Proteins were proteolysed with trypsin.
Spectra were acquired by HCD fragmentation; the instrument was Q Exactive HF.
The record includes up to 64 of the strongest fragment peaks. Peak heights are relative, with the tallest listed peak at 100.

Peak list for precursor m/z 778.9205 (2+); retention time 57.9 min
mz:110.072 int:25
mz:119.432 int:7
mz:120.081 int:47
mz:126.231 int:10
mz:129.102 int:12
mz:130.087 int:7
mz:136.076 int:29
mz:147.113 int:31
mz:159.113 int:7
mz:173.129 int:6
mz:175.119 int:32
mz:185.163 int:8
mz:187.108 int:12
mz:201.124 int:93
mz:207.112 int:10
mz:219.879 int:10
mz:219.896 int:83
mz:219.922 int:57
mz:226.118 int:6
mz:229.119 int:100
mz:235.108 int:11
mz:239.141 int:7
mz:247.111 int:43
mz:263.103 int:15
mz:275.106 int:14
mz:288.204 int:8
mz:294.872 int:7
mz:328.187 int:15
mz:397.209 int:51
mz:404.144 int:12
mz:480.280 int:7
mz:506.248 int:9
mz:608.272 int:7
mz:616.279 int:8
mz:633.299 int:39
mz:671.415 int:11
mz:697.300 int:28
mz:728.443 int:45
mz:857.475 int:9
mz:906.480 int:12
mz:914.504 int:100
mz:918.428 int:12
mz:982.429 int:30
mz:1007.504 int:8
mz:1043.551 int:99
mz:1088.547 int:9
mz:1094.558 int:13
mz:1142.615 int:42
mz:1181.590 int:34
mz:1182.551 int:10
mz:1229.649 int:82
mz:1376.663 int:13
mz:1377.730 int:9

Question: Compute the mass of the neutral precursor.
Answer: (m/z − 1.00728) × 2 = 1555.826 Da.

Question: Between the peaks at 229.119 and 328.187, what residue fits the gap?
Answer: The spacing comes out at 99.068. That corresponds to valine (V), residue mass 99.068.

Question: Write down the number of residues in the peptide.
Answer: 15 residues in total.

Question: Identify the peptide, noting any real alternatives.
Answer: DLVSVEGEGGQVVLR, very strong

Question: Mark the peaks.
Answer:
175.12,y1
288.20,y2
671.42,y6
728.44,y7
857.48,y8
914.50,y9
1043.55,y10
1142.62,y11
1229.65,y12
229.12,b2
328.19,b3
397.21,b4-H2O
201.12,a2
159.11,int(VS-CO)
187.11,int(VS)
Further peaks fit a co-eluting peptide: FDISSTSTIVEETK [z=2] - y1 147.11, b2 263.10, y4 506.25, y8 906.48, y10 1094.56, y11 1181.59